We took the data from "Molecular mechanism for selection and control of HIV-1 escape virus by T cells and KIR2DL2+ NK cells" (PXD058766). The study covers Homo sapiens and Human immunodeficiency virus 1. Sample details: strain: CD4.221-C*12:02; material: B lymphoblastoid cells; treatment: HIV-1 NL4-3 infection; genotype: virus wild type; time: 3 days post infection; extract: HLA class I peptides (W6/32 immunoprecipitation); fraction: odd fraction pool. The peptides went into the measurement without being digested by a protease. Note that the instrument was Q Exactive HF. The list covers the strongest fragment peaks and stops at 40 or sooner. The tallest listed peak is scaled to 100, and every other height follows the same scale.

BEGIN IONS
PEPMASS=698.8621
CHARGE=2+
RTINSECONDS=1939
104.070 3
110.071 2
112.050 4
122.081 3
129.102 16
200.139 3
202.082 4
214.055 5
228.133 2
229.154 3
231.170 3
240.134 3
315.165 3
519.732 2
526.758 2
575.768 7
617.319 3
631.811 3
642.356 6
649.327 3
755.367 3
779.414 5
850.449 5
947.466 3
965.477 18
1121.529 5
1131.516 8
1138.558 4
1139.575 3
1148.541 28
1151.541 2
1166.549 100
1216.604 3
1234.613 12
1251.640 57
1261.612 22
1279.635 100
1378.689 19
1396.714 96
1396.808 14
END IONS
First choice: KELRDHADSNIV
Certainty: 0.99
Not ruled out: n/a
Chemical formula: C58H97N19O21; Theoretical neutral mass: 1395.7106 Da; Order not fixed by the main ion series: K1-E2, L3-D5
Fragment annotation:
m/z 231.170: y2
m/z 755.367: y7
m/z 1139.575: y10
m/z 642.356: b5
m/z 779.414: b6
m/z 850.449: b7
m/z 965.477: b8
m/z 526.758: b9++
m/z 1166.549: b10
m/z 1279.635: b11
m/z 240.134: b2-H2O
m/z 947.466: b8-H2O
m/z 1148.541: b10-H2O
m/z 631.811: b11-NH3++
m/z 1138.558: a10
m/z 1251.640: a11
m/z 1396.714: prec
m/z 200.139: internal-NI-CO
m/z 202.082: internal-SN
m/z 228.133: internal-NI
m/z 315.165: internal-SNI
m/z 110.071: immonium H